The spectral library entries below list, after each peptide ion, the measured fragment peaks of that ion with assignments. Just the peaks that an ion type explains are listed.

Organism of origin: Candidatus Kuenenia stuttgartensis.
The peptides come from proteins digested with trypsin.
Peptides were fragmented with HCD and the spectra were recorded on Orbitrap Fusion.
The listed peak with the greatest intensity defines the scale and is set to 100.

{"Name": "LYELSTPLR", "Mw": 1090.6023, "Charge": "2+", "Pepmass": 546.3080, "peaks": [[136.076,47,"Y immonium"],[175.120,6,"y1"],[211.145,1,"int PL"],[215.140,2,"int EL-CO"],[243.135,1,"int EL"],[249.161,68,"a2"],[265.120,5,"int YE-CO"],[277.156,28,"b2"],[293.115,9,"int YE"],[368.231,7,"y3-NH3"],[378.204,1,"a3"],[385.258,12,"y3"],[406.199,13,"b3"],[486.306,10,"y4"],[555.327,1,"y5-H2O"],[573.338,44,"y5"],[668.412,2,"y6-H2O"],[686.423,51,"y6"],[797.455,10,"y7-H2O"],[815.466,100,"y7"],[978.530,20,"y8"]]}
Match confidence: 0.99